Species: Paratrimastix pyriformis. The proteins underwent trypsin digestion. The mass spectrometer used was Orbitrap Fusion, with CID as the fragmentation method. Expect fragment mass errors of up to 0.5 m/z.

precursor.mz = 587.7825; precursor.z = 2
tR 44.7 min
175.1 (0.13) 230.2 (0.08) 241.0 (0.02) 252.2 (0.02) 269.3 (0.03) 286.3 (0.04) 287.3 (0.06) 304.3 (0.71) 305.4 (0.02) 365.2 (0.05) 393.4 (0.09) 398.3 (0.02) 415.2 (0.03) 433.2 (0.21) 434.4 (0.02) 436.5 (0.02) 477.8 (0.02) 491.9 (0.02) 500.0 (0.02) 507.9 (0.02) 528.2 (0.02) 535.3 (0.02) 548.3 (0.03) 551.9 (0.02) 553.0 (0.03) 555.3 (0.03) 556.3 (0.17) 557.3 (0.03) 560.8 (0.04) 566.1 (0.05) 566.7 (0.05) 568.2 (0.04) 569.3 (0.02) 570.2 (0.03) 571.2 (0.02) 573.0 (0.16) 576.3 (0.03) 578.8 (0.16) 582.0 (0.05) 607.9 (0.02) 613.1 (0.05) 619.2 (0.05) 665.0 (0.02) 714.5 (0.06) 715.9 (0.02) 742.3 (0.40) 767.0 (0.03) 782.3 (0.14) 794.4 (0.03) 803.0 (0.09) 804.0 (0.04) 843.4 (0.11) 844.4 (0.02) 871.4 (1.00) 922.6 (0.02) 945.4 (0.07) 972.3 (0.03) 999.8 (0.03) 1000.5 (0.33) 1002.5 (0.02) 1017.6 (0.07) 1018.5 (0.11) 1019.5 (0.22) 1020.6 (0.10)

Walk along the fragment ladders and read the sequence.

With m/z 587.7825 and charge 2+, the precursor has a neutral mass of 1173.550 Da.

We read the y series from the C-terminus, starting from water plus a proton (19.018):
y1 175.1: +156.1 = R
y2 304.3: +129.2 = E
y3 433.2: +128.9 = E
y ion 619.2: +186.0 = a gap that could be W, or A + D, or E + G, or S + V
y ion 782.3: +163.1 = Y
The whole peptide (MH+) lies 392.3 above the last y ion, matching Y with the terminal +229.16

The b ladder begins at 1.007 (a proton) and is read from the N-terminus:
b1 393.4: +392.4 = Y with the terminal +229.16
b2 556.3: +162.9 = Y
b ion 742.3: +186.0 = a gap that could be W, or A + D, or E + G, or S + V
b ion 871.4: +129.1 = E
b ion 1000.5: +129.1 = E
Whole peptide (MH+, less water) minus the last b ion: 156.0 = R

From these steps alone: (tmt)-YY[186.0]EER.

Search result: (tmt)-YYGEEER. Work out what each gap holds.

GE accounts for the 186.0 gap (calc. 186.064).
Total: 1173.551 Da calculated, 1173.550 Da from the precursor.

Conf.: 0.99
Peak labels: [(871.4, "b(5)"), (304.3, "y(2)"), (742.3, "b(4)"), (1000.5, "b(6)"), (433.2, "y(3)"), (556.3, "b(2)"), (578.8, "prec-18(2+)"), (782.3, "y(6)"), (175.1, "y(1)"), (843.4, "a(5)"), (393.4, "b(1)"), (365.2, "a(1)"), (619.2, "y(5)"), (557.3, "b(2) iso1"), (415.2, "y(3)-18"), (528.2, "a(2)")]